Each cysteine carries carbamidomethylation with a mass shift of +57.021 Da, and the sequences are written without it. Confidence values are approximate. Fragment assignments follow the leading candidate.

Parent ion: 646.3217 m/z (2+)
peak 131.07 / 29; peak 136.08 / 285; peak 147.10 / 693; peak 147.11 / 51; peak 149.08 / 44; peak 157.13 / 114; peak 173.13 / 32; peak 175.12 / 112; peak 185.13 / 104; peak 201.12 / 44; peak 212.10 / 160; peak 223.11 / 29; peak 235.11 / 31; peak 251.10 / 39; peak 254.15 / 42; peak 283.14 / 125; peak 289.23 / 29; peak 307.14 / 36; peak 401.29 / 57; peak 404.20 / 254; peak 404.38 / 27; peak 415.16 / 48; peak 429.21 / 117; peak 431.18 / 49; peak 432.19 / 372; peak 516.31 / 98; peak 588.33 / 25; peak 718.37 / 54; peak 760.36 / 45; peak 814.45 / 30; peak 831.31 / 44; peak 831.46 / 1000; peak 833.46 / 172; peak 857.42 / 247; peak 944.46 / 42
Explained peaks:
m/z 147.11: y1
m/z 307.14: y2
m/z 404.20: y3
m/z 760.36: y7
m/z 857.42: y8
m/z 429.21: y8++
m/z 944.46: y9
m/z 185.13: b2
m/z 157.13: a2
m/z 254.15: internal PGV
m/z 136.08: immonium Y
Possible sequences:
  LAYSPGVAEPCK [99%]
PTMs: only the fixed ones
Precursor error: +0.8 ppm
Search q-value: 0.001
Measured neutral mass: 1290.629 Da
Cleavage: one end was not made by the enzyme
Order not fixed by the main ion series: L1-A2, G6-E9

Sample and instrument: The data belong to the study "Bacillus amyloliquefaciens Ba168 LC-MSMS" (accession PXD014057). Sample: Bacillus amyloliquefaciens. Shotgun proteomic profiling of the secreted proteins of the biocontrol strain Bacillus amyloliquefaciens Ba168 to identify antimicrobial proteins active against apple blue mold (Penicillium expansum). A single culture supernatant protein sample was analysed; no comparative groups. Recorded for this sample: strain: Ba168 (CGMCC 6462); material: culture supernatant proteins; medium: inorganic nitrogen medium (glucose, ammonium sulfate); time: 72 h; extract: ammonium sulfate precipitate, tryptic digest. Cleavage enzyme: trypsin. Measured on Q Exactive.